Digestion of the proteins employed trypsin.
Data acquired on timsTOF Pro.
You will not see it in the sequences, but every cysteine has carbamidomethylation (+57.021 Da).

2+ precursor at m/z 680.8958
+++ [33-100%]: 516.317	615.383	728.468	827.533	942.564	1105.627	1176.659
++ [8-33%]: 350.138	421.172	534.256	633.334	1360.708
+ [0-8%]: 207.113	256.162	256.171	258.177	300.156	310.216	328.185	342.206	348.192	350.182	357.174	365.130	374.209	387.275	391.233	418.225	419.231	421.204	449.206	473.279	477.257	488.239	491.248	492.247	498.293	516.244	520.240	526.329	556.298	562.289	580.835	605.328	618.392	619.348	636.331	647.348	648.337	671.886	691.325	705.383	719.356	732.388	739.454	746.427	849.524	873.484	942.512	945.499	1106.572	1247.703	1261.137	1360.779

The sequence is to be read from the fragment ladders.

The 2+ precursor at m/z 680.8958 corresponds to a neutral mass of 1359.777 Da.

Series: y; read from: C-terminus; start: water plus a proton (19.018):
y(n) 387.275: +368.257 = an unresolved gap
y(n) 516.317: +129.042 = E
y(n) 615.383: +99.066 = V
y(n) 728.468: +113.085 = L/I
y(n) 827.533: +99.065 = V
y(n) 942.564: +115.031 = D
y(n) 1105.627: +163.063 = Y
y(n) 1176.659: +71.032 = A
y(n) 1247.703: +71.044 = A
Last y ion to whole peptide (MH+): 113.08 = L/I

Series: b; read from: N-terminus; start: a proton (1.007):
b(n) 256.162: +255.155 = a gap that may be R + V (this step gives no order)
b(n) 419.231: +163.069 = Y
b(n) 534.256: +115.025 = D
b(n) 633.334: +99.078 = V

That gives LAAYDVLVE[368.257 Da]; these steps do not settle the rest. L stands for leucine or isoleucine, which have the same mass.

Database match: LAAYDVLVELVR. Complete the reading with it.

- LVR: calculated 368.254, observed 368.257
Peptide mass: 1359.776 Da (calculated).

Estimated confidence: 99%
Annotation: b_3 = 256.16, int(DVL) = 328.19, int(AYD) = 350.14, y_3 = 387.28, a_4 = 391.23, b_4 = 419.23, int(AAYD) = 421.17, int(AYDV) = 449.21, int(YDVL) = 491.25, b_5-H2O = 516.24, y_4 = 516.32, b_5 = 534.26, a_6 = 605.33, y_5 = 615.38, b_6 = 633.33, parent-H2O++ = 671.89, y_6 = 728.47, y_7 = 827.53, y_8 = 942.56, y_9 = 1105.63, y_10 = 1176.66, y_11 = 1247.70, parent = 1360.78